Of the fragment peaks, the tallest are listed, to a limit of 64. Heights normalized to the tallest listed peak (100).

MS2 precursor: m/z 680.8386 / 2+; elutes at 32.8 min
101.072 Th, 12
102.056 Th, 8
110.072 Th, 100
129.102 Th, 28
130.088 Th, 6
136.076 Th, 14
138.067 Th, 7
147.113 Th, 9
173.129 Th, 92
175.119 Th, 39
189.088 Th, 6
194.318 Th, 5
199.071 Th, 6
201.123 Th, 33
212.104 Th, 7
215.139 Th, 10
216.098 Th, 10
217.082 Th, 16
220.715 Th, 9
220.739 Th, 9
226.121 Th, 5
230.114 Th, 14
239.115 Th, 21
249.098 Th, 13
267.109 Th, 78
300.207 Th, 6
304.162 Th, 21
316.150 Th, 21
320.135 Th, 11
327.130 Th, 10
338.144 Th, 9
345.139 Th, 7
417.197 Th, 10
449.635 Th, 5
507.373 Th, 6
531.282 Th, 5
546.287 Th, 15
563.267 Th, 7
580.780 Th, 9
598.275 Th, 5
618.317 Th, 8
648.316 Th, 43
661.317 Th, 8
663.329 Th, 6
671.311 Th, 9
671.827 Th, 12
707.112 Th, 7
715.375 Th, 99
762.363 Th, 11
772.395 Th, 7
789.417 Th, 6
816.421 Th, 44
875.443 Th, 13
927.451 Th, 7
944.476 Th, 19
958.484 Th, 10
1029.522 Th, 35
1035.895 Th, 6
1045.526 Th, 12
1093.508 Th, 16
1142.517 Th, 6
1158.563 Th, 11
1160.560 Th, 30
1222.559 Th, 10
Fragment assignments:
  101.072 imm(Q)
  102.056 imm(E)
  173.129 a2+
  175.119 y1+
  189.088 int(DT-CO)
  199.071 int(DT-H2O)
  201.123 b2+
  212.104 int(TQ-H2O)
  217.082 int(DT)
  230.114 int(TQ)
  304.162 y2+
  316.150 b3+
  327.130 int(DTQ-H2O)
  345.139 int(DTQ)
  417.197 b4+
  531.282 y4+
  580.780 y10++
  618.317 y5+
  671.827 prec-H2O++
  715.375 y6+
  816.421 y7+
  927.451 y8-NH3+
  944.476 y8+
  1045.526 y9+
  1160.560 y10+
Top hit: SIDTQTPSVQER
Estimated probability: 99%
Next best: none
Modified residues: none
Formula: C55H93N17O23
Calculated monoisotopic mass: 1359.6630 Da
Precursor mass error: -0.3 ppm
Intensity explained: 48%
Backbone bonds with an ion: 9 of 11
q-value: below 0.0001
Protein match: Glucocorticoid-induced transcript 1 protein (GLCCI1, Q86VQ1)
Protein positions: 345-356
Order not shown by the fragments: S1-I2, V9-Q10
Probable second peptide in the scan: HEAM[Oxidation]ITDLEER (2+), giving b2+ 267.109, b3+ 338.144, y4+ 546.287, y5+ 661.317, y6+ 762.363, y7+ 875.443, y10+ 1222.559

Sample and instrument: The analysed material came from Homo sapiens. Experimental condition: strain: HEK293; material: cell lysate; extract: GFP-Trap affinity pull-down. Digestion enzyme: trypsin. Which instrument and fragmentation? Q Exactive HF-X and HCD.